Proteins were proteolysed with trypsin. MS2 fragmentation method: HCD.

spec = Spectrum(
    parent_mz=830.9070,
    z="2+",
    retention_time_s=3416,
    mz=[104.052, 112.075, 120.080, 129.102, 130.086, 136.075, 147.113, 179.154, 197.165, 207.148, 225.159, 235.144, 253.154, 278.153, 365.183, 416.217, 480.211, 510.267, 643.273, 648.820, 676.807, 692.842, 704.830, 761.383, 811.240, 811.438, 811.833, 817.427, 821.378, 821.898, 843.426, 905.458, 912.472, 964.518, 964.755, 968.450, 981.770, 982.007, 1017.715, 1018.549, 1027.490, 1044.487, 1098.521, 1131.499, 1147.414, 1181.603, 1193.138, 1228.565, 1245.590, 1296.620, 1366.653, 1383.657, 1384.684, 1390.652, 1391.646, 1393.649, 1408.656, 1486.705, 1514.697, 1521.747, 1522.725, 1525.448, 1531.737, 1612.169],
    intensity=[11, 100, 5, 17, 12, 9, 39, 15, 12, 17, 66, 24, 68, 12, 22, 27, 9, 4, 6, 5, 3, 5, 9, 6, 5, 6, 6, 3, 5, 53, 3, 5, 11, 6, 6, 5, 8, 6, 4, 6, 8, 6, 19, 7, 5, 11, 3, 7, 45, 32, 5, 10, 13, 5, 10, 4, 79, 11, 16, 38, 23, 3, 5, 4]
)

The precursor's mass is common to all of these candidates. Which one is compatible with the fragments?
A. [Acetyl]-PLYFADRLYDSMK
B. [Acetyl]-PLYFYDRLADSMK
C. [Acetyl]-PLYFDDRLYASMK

The peptide is [Acetyl]-PLYFADRLYDSMK (A). Looking at matched b and y ions, we get 22 for A, 17 for B and 15 for C.

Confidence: confident, 99%
Annotated peaks: {"M immonium": 104.052, "a1": 112.075, "F immonium": 120.080, "y1-H2O": 129.102, "y1-NH3": 130.086, "Y immonium": 136.075, "y1": 147.113, "a2": 225.159, "b2-H2O": 235.144, "b2": 253.154, "y2": 278.153, "y3": 365.183, "b3": 416.217, "y4": 480.211, "y5": 643.273, "b10++": 648.820, "y11++": 704.830, "y12++": 761.383, "p-H2O++": 821.898, "b7": 905.458, "y7": 912.472, "b8": 1018.549, "y8": 1027.490, "y9": 1098.521, "b9": 1181.603, "y10-NH3": 1228.565, "y10": 1245.590, "b10": 1296.620, "b11-NH3": 1366.653, "b11": 1383.657, "y11-H2O": 1390.652, "y11-NH3": 1391.646, "y11": 1408.656, "a12": 1486.705, "b12": 1514.697, "y12": 1521.747}